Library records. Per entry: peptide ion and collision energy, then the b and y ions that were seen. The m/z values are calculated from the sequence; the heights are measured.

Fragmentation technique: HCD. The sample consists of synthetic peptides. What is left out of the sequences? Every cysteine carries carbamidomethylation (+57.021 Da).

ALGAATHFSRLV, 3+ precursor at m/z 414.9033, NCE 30
529.791|100% <y10^2>
621.372|63% <y5>
379.719|51% <y6^2>
758.431|36% <y6>
474.303|26% <y4>
430.243|25% <y7^2>
185.128|19% <b2>
465.761|19% <y8^2>
501.280|12% <y9^2>
859.478|12% <y7>
586.333|8% <y11^2>
242.150|5% <b3>
930.516|5% <y8>
387.271|4% <y3>
118.086|3% <y1>
231.170|2% <y2>

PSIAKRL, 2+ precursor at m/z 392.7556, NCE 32
687.451|100% <y6>
487.335|57% <y4>
600.419|41% <y5>
185.092|21% <b2>
344.229|9% <y6^2>
416.298|8% <y3>
288.203|3% <y2>
300.713|3% <y5^2>
298.176|2% <b3>
327.208|2% <b6^2>
244.171|1% <y4^2>

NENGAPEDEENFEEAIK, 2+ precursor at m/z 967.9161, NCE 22
1449.638|100% <y12>
486.194|47% <b5>
725.323|21% <y12^2>
846.373|13% <y15^2>
244.093|10% <b2>
415.157|9% <b4>
1577.697|8% <y14>
1223.543|6% <y10>
147.113|4% <y1>
358.136|4% <b3>
979.473|4% <y8>
1108.516|4% <y9>
1520.675|4% <y13>
331.234|3% <y3>
460.277|3% <y4>
589.319|3% <y5>
850.430|3% <y7>
260.197|2% <y2>
712.290|2% <b7>
736.388|2% <y6>
760.841|2% <y13^2>
789.352|2% <y14^2>
827.317|2% <b8>
910.895|2% <y16^2>
1352.585|2% <y11>
1691.740|2% <y15>
1788.719|2% <b16>
956.359|1% <b9>
1675.635|1% <b15>

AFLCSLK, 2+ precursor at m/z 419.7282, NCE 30
620.344|100% <y5>
507.260|38% <y4>
219.113|22% <b2>
347.229|15% <y3>
767.412|14% <y6>
147.113|6% <y1>
260.197|6% <y2>
384.210|6% <y6^2>
310.675|4% <y5^2>
332.197|1% <b3>

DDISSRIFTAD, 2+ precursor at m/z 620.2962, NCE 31
896.447|100% <y8>
809.415|41% <y7>
205.082|39% <y2>
934.463|30% <b8>
134.045|28% <y1>
231.061|28% <b2>
1035.510|24% <b9>
674.310|19% <b6>
344.145|16% <b3>
787.394|16% <b7>
722.383|13% <y6>
1009.531|12% <y9>
306.130|10% <y3>
431.177|6% <b4>
1106.548|6% <b10>
518.259|4% <b9^2>
453.198|3% <y4>
505.269|3% <y9^2>
337.659|2% <b6^2>

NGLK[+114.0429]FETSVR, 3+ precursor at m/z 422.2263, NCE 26
462.267|100% <y4>
361.219|38% <y3>
591.310|36% <y5>
490.762|21% <y7^2>
738.378|21% <y6>
285.156|15% <b3>
172.072|14% <b2>
575.814|13% <y9^2>
175.119|10% <y1>
231.637|8% <y4^2>
274.187|8% <y2>
547.304|8% <y8^2>
527.294|6% <b4>
674.362|6% <b5>
803.405|3% <b6>
181.113|2% <y3^2>
264.150|2% <b4^2>
369.693|2% <y6^2>
402.206|2% <b6^2>
337.685|1% <b5^2>

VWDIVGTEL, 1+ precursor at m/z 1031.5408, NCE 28
401.182|100% <b3>
514.266|61% <b4>
613.334|21% <b5>
286.155|16% <b2>
518.282|16% <y5>
670.356|6% <b6>
771.404|6% <b7>
900.446|6% <b8>
631.366|4% <y6>
261.145|3% <y2>
362.192|3% <y3>
419.214|3% <y4>

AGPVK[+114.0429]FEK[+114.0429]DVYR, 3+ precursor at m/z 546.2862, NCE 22
656.836|100% <y8^2>
754.896|91% <y10^2>
535.767|61% <y7^2>
552.278|52% <y4>
706.370|39% <y9^2>
783.407|35% <y11^2>
397.711|30% <y5^2>
567.325|26% <b5>
543.291|22% <b8^2>
129.066|17% <b2>
338.182|17% <y2>
437.251|17% <y3>
794.416|17% <y5>
325.187|13% <b4>
462.233|13% <y6^2>
843.436|13% <b7>
175.119|9% <y1>
226.119|9% <b3>
600.804|9% <b9^2>
650.338|9% <b10^2>
714.393|9% <b6>
923.458|4% <y6>

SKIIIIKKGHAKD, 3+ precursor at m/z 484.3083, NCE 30
618.395|100% <y11^2>
561.853|49% <y10^2>
216.134|45% <b2>
505.311|27% <y9^2>
329.218|18% <b3>
655.352|15% <y6>
896.531|14% <y8>
783.447|12% <y7>
527.257|11% <y5>
262.140|10% <y2>
442.302|9% <b4>
1009.615|9% <y9>
448.769|8% <y8^2>
333.177|5% <y3>
555.386|5% <b5>
328.180|4% <y6^2>
392.227|4% <y7^2>
134.045|3% <y1>
595.393|3% <b11^2>
559.874|2% <b10^2>
668.471|2% <b6>

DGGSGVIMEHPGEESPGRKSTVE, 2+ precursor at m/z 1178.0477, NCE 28
1120.534|100% <y22^2>
983.425|71% <b10>
1372.670|69% <y13>
1104.521|38% <b22^2>
941.952|28% <y17^2>
473.199|23% <b6>
873.479|22% <y8>
885.410|22% <y16^2>
846.366|19% <b9>
960.511|19% <y9>
960.947|18% <b19^2>
755.368|14% <y14^2>
1089.553|14% <y10>
586.283|13% <b7>
1054.987|12% <b21^2>
1509.729|12% <y14>
1019.997|10% <y19^2>
1092.024|10% <y21^2>
1063.513|9% <y20^2>
374.131|8% <b5>
717.324|8% <b8>
1395.584|8% <b14>
686.839|5% <y13^2>
819.890|5% <y15^2>

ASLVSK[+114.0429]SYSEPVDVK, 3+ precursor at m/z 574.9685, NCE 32
557.329|100% <y5>
1023.499|69% <y9>
773.404|55% <y7>
246.181|44% <y2>
936.467|29% <y8>
361.208|21% <y3>
676.838|21% <y11^2>
159.076|18% <b2>
147.113|17% <y1>
272.160|15% <b3>
633.322|13% <y10^2>
686.372|11% <y6>
279.168|9% <y5^2>
726.372|8% <y12^2>
460.277|6% <y4>
1352.669|6% <y11>
371.229|5% <b4>
1265.637|4% <y10>
782.914|2% <y13^2>
787.431|2% <b7>

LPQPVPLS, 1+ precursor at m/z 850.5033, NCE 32
316.187|100% <y3>
535.324|72% <b5>
211.144|37% <b2>
339.203|35% <b3>
512.308|27% <y5>
436.255|23% <b4>
737.419|8% <y7>
745.461|6% <b7>
415.255|4% <y4>
632.377|3% <b6>
640.366|3% <y6>
219.134|2% <y2>

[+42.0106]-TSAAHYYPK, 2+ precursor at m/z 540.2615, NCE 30
244.166|100% <y2>
468.732|100% <y8^2>
836.357|57% <b7>
673.294|48% <b6>
778.388|43% <y6>
707.351|41% <y5>
302.135|34% <b3>
510.231|33% <b5>
936.457|32% <y8>
407.229|28% <y3>
570.292|25% <y4>
425.216|24% <y7^2>
147.113|20% <y1>
389.698|19% <y6^2>
354.179|17% <y5^2>
849.425|17% <y7>
373.172|11% <b4>
231.098|3% <b2>
933.410|3% <b8>

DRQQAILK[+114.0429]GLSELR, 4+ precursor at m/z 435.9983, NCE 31
674.383|100% <y6>
504.278|61% <y4>
599.290|61% <b5>
528.253|54% <b4>
515.306|48% <y8^2>
288.203|38% <y2>
458.764|32% <y7^2>
916.521|23% <y7>
400.194|18% <b3>
712.374|15% <b6>
175.119|14% <y1>
264.630|14% <b4^2>
617.362|14% <y5>
300.148|13% <b5^2>
272.135|9% <b2>
571.848|9% <y9^2>
825.458|9% <b7>
1029.605|6% <y8>
200.601|5% <b3^2>
252.642|5% <y4^2>
662.870|2% <b11^2>